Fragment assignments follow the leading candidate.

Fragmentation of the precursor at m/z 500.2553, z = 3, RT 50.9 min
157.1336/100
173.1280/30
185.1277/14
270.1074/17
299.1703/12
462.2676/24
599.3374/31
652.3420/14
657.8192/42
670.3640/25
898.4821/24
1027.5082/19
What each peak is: 157.1336: a2, 185.1277: b2, 462.2676: y4, 599.3374: y5, 652.3420: y6-H2O, 657.8192: y12^2+, 670.3640: y6, 898.4821: y8, 1027.5082: y9
Candidate sequences: {"AIGTEEDLAHSSIR": "90%"}
Modifications: none
Protein: cysteine desulfurase (BV898_01768, A0A1W0X9Z8)
Residues: 417-430
Order taken from the database: A1-I2, G3-E5, D7-L8, S11-R14

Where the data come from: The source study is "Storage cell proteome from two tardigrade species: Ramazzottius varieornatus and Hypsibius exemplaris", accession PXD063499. Species in the dataset: Ramazzottius varieornatus and Hypsibius exemplaris. Conditions of this sample: material: storage cells; treatment: starved 48 h. The digesting enzyme was trypsin. Fragmentation by HCD; spectra measured on Orbitrap Exploris 480.